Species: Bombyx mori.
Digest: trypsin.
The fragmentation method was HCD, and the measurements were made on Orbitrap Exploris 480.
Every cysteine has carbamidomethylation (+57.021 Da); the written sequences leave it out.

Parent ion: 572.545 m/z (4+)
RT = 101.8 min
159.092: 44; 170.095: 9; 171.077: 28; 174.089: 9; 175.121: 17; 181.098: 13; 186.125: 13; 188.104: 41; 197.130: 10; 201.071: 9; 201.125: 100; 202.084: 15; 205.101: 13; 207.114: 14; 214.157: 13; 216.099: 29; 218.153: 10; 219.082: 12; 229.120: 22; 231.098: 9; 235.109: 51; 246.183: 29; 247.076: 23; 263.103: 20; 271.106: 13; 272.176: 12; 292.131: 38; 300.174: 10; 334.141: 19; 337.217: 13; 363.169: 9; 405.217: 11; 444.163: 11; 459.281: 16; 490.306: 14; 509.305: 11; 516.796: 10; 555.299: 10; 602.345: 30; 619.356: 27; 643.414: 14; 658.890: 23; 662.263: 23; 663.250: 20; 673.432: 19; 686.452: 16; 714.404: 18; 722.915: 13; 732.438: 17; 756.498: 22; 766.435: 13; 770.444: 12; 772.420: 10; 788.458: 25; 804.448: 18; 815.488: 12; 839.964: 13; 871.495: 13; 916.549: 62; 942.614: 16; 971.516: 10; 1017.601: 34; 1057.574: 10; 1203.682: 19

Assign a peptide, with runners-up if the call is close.
NTMDFAYQLWTKDGKEIVK
Certainty: 0.99

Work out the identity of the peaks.
159.092 (W immonium), 186.125 (internal GK), 188.104 (a2), 207.114 (internal AY-CO), 216.099 (b2), 219.082 (internal MD-CO), 235.109 (internal AY), 246.183 (y2), 247.076 (internal MD), 263.103 (internal DF), 272.176 (internal LW-CO), 292.131 (internal YQ), 300.174 (internal LW), 334.141 (internal DFA), 337.217 (y6 2+), 363.169 (internal AYQ), 405.217 (internal YQL), 444.163 (b4-H2O), 509.305 (y9 2+), 602.345 (y10 2+), 658.890 (y11 2+), 662.263 (b6-H2O), 663.250 (b6-NH3), 673.432 (y6), 714.404 (y12-NH3 2+), 722.915 (y12 2+), 770.444 (y7-H2O), 788.458 (y7), 804.448 (y13 2+), 839.964 (y14 2+), 916.549 (y8), 1017.601 (y9), 1203.682 (y10)

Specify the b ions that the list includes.
b2.